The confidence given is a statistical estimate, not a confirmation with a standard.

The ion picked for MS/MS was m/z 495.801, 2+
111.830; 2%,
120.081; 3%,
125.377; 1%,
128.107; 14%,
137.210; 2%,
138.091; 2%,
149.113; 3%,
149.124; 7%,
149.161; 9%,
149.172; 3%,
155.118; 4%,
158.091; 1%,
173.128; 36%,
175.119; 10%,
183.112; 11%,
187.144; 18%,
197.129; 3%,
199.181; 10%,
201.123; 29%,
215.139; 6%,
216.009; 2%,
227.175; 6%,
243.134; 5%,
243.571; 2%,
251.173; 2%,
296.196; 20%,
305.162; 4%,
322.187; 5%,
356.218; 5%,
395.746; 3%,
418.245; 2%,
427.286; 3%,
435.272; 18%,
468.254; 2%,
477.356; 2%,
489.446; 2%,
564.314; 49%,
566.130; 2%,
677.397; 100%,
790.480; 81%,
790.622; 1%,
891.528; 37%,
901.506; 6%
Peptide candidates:
* VTILELFR	99%
Mods: none; Calculated mass: 989.5910 Da; Matched intensity: 87%; Protein match: Solute carrier family 2, facilitated glucose transporter member 1 (SLC2A1, P11166); Location: 257-264; Measured neutral mass: 989.587 Da
Ions assigned: imm(F) 120.081; y1-NH3 158.091; a2 173.128; y1 175.119; b2-H2O 183.112; int(TI-CO) 187.144; int(TI-H2O) 197.129; int(IL-CO) 199.181; b2 201.123; int(TI) 215.139; int(IL) 227.175; int(LE) 243.134; b3-H2O 296.196; y2-NH3 305.162; y2 322.187; int(ILE) 356.218; y6++ 395.746; y3-NH3 418.245; b4 427.286; y3 435.272; y4 564.314; y5 677.397; y6 790.480; y7 891.528

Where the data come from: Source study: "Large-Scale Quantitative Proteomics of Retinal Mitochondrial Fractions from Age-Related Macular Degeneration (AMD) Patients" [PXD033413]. The analysed material came from Homo sapiens. Conditions of this sample: material: retinal pigment epithelium, organelle-enriched fraction; clinical group: no AMD (Minnesota Grading System stage 1). The enzyme used for digestion was trypsin. The mass spectrometer was Orbitrap Fusion Lumos.